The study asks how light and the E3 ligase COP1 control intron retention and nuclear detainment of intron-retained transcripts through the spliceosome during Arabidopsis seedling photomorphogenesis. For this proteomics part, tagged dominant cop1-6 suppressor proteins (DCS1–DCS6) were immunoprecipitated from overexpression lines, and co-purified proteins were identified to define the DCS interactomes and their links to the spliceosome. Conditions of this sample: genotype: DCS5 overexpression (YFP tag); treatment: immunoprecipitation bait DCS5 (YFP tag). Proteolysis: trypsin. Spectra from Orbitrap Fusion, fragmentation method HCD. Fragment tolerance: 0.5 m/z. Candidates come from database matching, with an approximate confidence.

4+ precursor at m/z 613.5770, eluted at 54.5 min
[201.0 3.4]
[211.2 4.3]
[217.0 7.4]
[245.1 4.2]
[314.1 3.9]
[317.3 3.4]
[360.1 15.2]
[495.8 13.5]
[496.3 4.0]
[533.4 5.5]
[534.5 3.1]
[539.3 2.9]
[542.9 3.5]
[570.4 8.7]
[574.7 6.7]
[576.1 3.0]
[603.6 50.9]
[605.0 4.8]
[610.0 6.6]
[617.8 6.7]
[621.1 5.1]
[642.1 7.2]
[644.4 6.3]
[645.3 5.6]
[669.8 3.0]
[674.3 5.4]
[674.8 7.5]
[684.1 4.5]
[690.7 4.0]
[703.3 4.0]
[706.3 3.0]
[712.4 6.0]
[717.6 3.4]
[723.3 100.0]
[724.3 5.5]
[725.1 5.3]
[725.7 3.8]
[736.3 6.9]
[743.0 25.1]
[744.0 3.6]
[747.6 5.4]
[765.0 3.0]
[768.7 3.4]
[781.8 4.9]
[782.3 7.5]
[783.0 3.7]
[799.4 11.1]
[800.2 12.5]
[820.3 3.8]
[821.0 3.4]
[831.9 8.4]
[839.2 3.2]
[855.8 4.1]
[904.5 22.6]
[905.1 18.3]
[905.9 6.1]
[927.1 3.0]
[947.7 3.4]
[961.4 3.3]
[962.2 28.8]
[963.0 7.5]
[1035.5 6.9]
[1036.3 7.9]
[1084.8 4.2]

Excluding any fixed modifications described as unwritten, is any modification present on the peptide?
No modifications to list.

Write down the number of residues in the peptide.
22 residues in total.

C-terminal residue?
Lysine, i.e. K.

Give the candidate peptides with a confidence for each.
  VGKPFDPLLHEAISREESEAVK	very high, 99%

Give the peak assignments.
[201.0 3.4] ?
[211.2 4.3] ?
[217.0 7.4] ?
[245.1 4.2] ?
[314.1 3.9] ?
[317.3 3.4] y3
[360.1 15.2] ?
[495.8 13.5] y13^3
[496.3 4.0] ?
[533.4 5.5] ?
[534.5 3.1] ?
[539.3 2.9] ?
[542.9 3.5] ?
[570.4 8.7] ?
[574.7 6.7] ?
[576.1 3.0] ?
[603.6 50.9] y16^3
[605.0 4.8] ?
[610.0 6.6] y11^2
[617.8 6.7] ?
[621.1 5.1] ?
[642.1 7.2] ?
[644.4 6.3] ?
[645.3 5.6] ?
[669.8 3.0] ?
[674.3 5.4] y12^2
[674.8 7.5] ?
[684.1 4.5] ?
[690.7 4.0] ?
[703.3 4.0] ?
[706.3 3.0] ?
[712.4 6.0] ?
[717.6 3.4] ?
[723.3 100.0] y19^3 or b7-H2O
[724.3 5.5] ?
[725.1 5.3] ?
[725.7 3.8] ?
[736.3 6.9] ?
[743.0 25.1] y13^2
[744.0 3.6] ?
[747.6 5.4] ?
[765.0 3.0] ?
[768.7 3.4] ?
[781.8 4.9] ?
[782.3 7.5] ?
[783.0 3.7] ?
[799.4 11.1] y14^2
[800.2 12.5] ?
[820.3 3.8] ?
[821.0 3.4] ?
[831.9 8.4] ?
[839.2 3.2] ?
[855.8 4.1] ?
[904.5 22.6] y16^2
[905.1 18.3] ?
[905.9 6.1] ?
[927.1 3.0] ?
[947.7 3.4] ?
[961.4 3.3] ?
[962.2 28.8] y17^2
[963.0 7.5] ?
[1035.5 6.9] y18^2
[1036.3 7.9] ?
[1084.8 4.2] ?